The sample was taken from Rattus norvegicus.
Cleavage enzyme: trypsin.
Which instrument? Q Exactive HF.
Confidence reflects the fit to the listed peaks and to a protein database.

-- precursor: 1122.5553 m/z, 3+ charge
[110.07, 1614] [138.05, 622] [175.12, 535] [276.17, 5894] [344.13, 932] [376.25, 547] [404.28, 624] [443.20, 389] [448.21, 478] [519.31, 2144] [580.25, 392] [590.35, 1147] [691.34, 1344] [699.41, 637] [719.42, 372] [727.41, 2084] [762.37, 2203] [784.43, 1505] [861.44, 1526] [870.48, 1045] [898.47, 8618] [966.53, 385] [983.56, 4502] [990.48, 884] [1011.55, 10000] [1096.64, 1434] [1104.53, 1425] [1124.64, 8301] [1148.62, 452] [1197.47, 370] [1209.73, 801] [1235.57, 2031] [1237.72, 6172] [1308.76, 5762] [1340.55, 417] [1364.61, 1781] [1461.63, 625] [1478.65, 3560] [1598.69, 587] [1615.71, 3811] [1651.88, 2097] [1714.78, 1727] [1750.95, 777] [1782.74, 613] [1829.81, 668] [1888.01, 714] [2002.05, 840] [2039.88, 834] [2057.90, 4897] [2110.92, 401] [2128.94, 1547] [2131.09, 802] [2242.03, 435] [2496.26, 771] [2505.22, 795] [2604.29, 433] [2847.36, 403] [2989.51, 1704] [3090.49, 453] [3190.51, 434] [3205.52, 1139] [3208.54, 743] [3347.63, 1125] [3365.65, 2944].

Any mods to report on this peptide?
Reportable modification: yes; a TMTpro tag on the N-terminus.

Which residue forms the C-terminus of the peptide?
Arginine (R).

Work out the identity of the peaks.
{"y1 +R": 175.12, "y2 +T": 276.17, "y4 +GD": 448.21, "y7 +GSV": 691.34, "y8 +A": 762.37, "y9 +V": 861.44, "y10 +E": 990.48, "y11 +N": 1104.53, "y12 +M": 1235.57, "y13 +E": 1364.61, "y14 +N": 1478.65, "y15 +H": 1615.71, "y16 +V": 1714.78, "y17 +D": 1829.81, "y19 +PM": 2057.90, "y20 +A": 2128.94, "y21 +L": 2242.03, "y27": 2847.36, "b1 +[TMTpro]-V": 404.28, "b2 +D": 519.31, "b3 +A": 590.35, "b4 +H": 727.41, "b5 +G": 784.43, "b6 +N": 898.47, "b7 +I": 1011.55, "b8 +L": 1124.64, "b9 +L": 1237.72, "b10 +A": 1308.76, "b13 +PMD": 1651.88, "b14 +V": 1750.95, "b15 +H": 1888.01, "b16 +N": 2002.05, "b17 +E": 2131.09, "b20 +MNE": 2505.22, "b21 +V": 2604.29, "b27": 3090.49, "y14-NH3": 1461.63, "y15-NH3": 1598.69, "y19-H2O": 2039.88, "y20-H2O": 2110.92, "a4": 699.41, "a6": 870.48, "a7": 983.56, "a8": 1096.64, "a9": 1209.73, "p": 3365.65, "PMD internal": 344.13, "PMDV internal": 443.20, "PMDVH internal": 580.25, "imm H": 110.07}

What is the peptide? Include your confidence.
[TMTpro]-VDAHGNILLAPMDVHNEMNEVAGSVGDTR
Confidence in the match: very strong

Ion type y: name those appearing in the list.
y1, y2, y4, y7, y8, y9, y10, y11, y12, y13, y14, y15, y16, y17, y19, y20, y21 and y27.

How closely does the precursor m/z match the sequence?
Using the theoretical m/z of 1122.5561, one obtains an error of -0.7 ppm.